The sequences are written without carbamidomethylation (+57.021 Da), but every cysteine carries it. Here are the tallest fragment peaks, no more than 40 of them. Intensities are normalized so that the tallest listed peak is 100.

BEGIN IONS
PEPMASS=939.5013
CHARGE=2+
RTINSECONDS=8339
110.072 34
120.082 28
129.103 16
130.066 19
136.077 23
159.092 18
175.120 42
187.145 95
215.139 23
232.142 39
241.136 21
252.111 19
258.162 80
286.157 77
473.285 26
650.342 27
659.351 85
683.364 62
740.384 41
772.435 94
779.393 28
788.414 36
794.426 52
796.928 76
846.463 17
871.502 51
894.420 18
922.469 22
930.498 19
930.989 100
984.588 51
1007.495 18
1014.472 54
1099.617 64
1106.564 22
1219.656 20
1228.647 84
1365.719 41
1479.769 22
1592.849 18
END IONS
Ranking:
1. WVLNHEDLVLGEQIGR: confident
Mods: none
Molecular formula: C84H132N24O25
Precursor error: +4.5 ppm
Intensity explained: 74%
Bonds covered: 13 of 15
Source protein: Tyrosine-protein kinase Fes/Fps (FES, P07332)
Residues: 554-569
Neutral mass: 1876.988 Da
Stretches of unproven order: G11-E12, Q13-I14
Fragment ions: 110.07 -> H immonium | 159.09 -> W immonium | 175.12 -> y1 | 232.14 -> y2 | 252.11 -> int(NH) | 258.16 -> a2 | 286.16 -> b2 | 473.29 -> y4 | 650.34 -> b5 | 659.35 -> y6 | 683.36 -> y12^2+ | 740.38 -> y13^2+ | 772.44 -> y7 | 779.39 -> b6 | 788.41 -> y14-NH3^2+ | 796.93 -> y14^2+ | 846.46 -> y15^2+ | 871.50 -> y8 | 894.42 -> b7 | 930.50 -> precursor-H2O^2+ | 930.99 -> precursor-NH3^2+ | 984.59 -> y9 | 1007.50 -> b8 | 1099.62 -> y10 | 1106.56 -> b9 | 1219.66 -> b10 | 1365.72 -> y12 | 1479.77 -> y13 | 1592.85 -> y14

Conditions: Species: Homo sapiens. The enzyme used for digestion was trypsin. Fragmentation type: HCD.